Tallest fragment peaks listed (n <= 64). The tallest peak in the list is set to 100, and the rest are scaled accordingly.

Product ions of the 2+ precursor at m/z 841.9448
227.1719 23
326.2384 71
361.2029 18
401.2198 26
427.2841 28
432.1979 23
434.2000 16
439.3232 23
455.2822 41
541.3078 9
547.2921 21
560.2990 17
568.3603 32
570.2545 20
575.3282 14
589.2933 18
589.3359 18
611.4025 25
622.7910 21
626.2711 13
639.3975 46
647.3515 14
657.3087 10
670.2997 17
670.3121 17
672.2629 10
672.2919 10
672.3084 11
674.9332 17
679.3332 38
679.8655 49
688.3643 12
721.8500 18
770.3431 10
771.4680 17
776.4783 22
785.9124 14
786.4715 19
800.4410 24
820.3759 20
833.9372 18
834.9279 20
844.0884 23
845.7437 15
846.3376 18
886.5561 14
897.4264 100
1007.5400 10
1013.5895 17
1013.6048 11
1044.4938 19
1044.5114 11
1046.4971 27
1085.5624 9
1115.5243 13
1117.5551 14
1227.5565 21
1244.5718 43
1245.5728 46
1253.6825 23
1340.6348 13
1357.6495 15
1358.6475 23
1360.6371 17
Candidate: LLVLEAFQVTHPC(cam)R
Match confidence: very strong
Lower-ranked matches: none in contention
Modified residues: carbamidomethylation on C13
Precursor error: -13.3 ppm
Cleavages seen: 8 of 13
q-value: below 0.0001
Neutral mass: 1681.875 Da
Order taken from the database: Q8-V9, T10-H11, P12-R14
Peak labels: b2 227.1719 | b3 326.2384 | y3 432.1979 | b4 439.3232 | internal LVLE 455.2822 | b5 568.3603 | a6 611.4025 | y10^2+ 622.7910 | b6 639.3975 | y5 670.3121 | y11^2+ 679.3332 | b7 786.4715 | y7 897.4264 | b9 1013.6048 | y8 1044.5114 | y9 1115.5243 | y10-NH3 1227.5565 | y10 1244.5718 | y10 M+1 1245.5728 | y11-NH3 1340.6348 | y11 1357.6495 | y11 M+1 1358.6475

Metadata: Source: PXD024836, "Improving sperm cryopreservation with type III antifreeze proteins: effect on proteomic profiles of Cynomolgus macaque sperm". Experimental condition: organism: Macaca fascicularis; material: sperm. Digestion protease: trypsin. The mass spectrometer used for acquisition was timsTOF Pro.